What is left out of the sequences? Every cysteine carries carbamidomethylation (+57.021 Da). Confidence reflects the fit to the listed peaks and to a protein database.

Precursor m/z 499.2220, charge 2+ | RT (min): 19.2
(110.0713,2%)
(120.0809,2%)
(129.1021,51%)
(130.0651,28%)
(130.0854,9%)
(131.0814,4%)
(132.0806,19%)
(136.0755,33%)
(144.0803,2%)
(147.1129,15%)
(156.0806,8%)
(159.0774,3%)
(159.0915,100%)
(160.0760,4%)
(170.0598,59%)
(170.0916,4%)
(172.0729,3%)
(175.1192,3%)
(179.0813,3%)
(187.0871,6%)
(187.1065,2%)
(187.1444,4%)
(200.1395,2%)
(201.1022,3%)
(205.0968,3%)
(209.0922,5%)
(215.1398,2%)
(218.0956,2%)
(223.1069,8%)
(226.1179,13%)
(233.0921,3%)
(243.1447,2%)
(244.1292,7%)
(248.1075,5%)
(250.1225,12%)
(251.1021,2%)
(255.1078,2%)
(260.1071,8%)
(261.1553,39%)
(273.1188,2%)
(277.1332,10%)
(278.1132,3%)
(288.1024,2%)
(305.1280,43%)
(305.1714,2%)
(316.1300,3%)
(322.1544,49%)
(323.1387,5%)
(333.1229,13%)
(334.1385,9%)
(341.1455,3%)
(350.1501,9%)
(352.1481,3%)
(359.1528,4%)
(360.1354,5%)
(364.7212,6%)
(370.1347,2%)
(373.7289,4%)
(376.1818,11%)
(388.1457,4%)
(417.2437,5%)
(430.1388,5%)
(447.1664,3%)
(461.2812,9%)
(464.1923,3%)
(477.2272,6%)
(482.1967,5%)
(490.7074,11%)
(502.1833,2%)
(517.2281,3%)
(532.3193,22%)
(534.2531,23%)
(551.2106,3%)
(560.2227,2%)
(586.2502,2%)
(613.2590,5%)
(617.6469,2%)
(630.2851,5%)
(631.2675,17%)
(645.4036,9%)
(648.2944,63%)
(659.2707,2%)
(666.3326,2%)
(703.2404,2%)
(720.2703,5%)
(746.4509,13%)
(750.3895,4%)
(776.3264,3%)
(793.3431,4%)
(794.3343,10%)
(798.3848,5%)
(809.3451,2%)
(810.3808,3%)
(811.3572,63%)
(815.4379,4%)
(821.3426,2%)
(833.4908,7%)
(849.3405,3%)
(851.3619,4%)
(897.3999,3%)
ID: WYNGTDNK, probability 99%
Elemental formula: C44H60N12O15
Mass error: -0.7 ppm
Explained intensity: 55%
Cleavages seen: 7 of 7
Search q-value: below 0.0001
Source protein: Aspartate aminotransferase, cytoplasmic (Got1, P05201)
Protein positions: 123-130
Species: Mus musculus
Marked peaks: 147.1129: y1 +K, 261.1553: y2 +N, 376.1818: y3 +D, 477.2272: y4 +T, 534.2531: y5 +G, 648.2944: y6 +N, 811.3572: y7 +Y, 350.1501: b2 +WY, 464.1923: b3 +N, 129.1021: y1-H2O, 130.0854: y1-NH3, 243.1447: y2-H2O, 244.1292: y2-NH3, 359.1528: y3-NH3, 517.2281: y5-NH3, 630.2851: y6-H2O, 631.2675: y6-NH3, 793.3431: y7-H2O, 794.3343: y7-NH3, 447.1664: b3-NH3, 322.1544: a2, 490.7074: parent-NH3²⁺, 131.0814: int. GT-CO, 159.0774: int. GT, 172.0729: int. NG, 255.1078: int. NGT-H2O, 273.1188: int. NGT, 278.1132: int. YN, 388.1457: int. NGTD, 136.0755: immonium Y, 159.0915: immonium W

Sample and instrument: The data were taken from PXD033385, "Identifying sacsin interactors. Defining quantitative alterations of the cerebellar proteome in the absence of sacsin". The study covers Homo sapiens and Mus musculus. Sample conditions: strain: C57BL/6; material: cerebellum; genotype: wild type; extract: whole tissue lysate (8 M urea); method: Orbitrap Exploris 480. Proteins were cut into peptides with trypsin. Fragmentation = HCD.